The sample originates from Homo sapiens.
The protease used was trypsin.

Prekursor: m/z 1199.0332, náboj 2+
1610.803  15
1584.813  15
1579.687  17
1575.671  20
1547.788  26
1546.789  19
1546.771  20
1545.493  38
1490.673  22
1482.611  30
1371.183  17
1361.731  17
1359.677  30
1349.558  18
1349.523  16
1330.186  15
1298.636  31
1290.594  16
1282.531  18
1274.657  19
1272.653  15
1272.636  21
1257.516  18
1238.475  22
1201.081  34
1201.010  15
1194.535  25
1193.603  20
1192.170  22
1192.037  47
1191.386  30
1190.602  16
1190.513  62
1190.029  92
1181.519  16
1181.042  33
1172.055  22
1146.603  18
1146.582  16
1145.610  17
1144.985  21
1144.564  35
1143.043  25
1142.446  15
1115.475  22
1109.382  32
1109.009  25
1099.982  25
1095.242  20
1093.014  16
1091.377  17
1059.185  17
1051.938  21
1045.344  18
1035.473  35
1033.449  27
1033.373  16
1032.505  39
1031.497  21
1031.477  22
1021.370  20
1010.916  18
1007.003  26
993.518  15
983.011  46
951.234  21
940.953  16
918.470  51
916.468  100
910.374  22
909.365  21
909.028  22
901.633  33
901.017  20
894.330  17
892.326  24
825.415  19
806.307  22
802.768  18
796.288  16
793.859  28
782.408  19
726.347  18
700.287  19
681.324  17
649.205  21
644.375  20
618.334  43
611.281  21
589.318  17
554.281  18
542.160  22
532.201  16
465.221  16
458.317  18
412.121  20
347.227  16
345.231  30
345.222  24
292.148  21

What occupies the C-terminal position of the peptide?
Arginine [R].

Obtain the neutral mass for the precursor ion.
M = (m/z − 1.00728) × 2 = 2396.052 Da.

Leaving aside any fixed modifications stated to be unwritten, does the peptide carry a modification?
Yes, specifically carbamidomethylation on C3, carbamidomethylation on C4 and carbamidomethylation on C16.

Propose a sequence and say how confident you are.
QAC[+57.0215]C[+57.0215]EFLESQLDPSNC[+57.0215]LGIR, probability 0.99

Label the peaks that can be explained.
mz,ion
345.222,y3
458.317,y4
618.334,y5
916.468,y8
1031.497,y9
1144.564,y10
1272.636,y11
1359.677,y12
649.205,b5
796.288,b6
909.365,b7
892.326,b7-NH3
1021.370,b8-NH3
1349.558,b11-NH3
1190.029,precursor-H2O++
1190.513,precursor-NH3++
910.374,b7 isotope

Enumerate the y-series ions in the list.
y3, y4, y5, y8, y9, y10, y11 and y12.

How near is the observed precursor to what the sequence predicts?
The deviation from the calculated m/z of 1199.0352 is -1.7 ppm.

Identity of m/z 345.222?
At m/z 345.222 the ion is y3, which denotes the last 3 residues (GIR), charge 1+.